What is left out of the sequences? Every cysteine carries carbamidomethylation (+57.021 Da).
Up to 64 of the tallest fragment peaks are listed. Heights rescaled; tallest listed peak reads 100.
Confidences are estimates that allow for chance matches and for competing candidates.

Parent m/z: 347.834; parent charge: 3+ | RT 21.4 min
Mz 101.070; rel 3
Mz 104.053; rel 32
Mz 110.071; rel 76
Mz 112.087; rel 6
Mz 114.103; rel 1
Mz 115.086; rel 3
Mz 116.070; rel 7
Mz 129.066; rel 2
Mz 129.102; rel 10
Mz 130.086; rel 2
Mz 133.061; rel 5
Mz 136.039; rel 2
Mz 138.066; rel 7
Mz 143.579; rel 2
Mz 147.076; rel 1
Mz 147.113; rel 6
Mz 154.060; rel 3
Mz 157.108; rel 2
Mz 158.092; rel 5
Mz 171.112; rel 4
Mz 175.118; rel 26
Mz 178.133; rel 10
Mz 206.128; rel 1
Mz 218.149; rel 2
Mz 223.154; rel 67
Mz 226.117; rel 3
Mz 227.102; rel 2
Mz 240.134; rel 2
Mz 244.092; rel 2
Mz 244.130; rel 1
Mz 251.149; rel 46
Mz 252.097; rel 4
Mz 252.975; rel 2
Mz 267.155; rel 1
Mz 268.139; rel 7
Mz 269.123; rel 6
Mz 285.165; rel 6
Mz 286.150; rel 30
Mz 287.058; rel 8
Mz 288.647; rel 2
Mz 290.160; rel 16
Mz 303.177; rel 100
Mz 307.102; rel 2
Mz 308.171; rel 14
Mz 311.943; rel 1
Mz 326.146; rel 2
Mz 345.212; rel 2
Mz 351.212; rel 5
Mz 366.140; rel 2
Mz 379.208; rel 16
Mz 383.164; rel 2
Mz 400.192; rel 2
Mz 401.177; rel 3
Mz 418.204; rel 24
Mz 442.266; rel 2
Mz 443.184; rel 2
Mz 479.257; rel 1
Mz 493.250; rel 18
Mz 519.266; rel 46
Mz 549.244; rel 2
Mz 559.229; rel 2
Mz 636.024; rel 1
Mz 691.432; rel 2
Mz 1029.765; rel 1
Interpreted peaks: 175.12 y1, 303.18 y2, 418.20 y3, 549.24 y4, 251.15 b2, 308.17 b3, 379.21 b4, 493.25 b5, 157.11 y1-H2O, 158.09 y1-NH3, 285.17 y2-H2O, 286.15 y2-NH3, 143.58 y2-NH3++, 400.19 y3-H2O, 401.18 y3-NH3, 290.16 b3-H2O, 223.15 a2, 351.21 a4, 129.07 int(GA), 171.11 int(IG), 244.09 int(DQ), 101.07 immonium Q, 104.05 immonium M, 110.07 immonium H, 112.09 immonium R-NH3
Matches:
1. HIGANMDQR, probability 99%
Mods: none
Molecular formula: C41H68N16O14S
Matched intensity: 75%
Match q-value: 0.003

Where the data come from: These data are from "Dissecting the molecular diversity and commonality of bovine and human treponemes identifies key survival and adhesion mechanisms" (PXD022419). Sample conditions: material: cell pellet. The proteins had been digested by trypsin. Analysis was carried out on Q Exactive.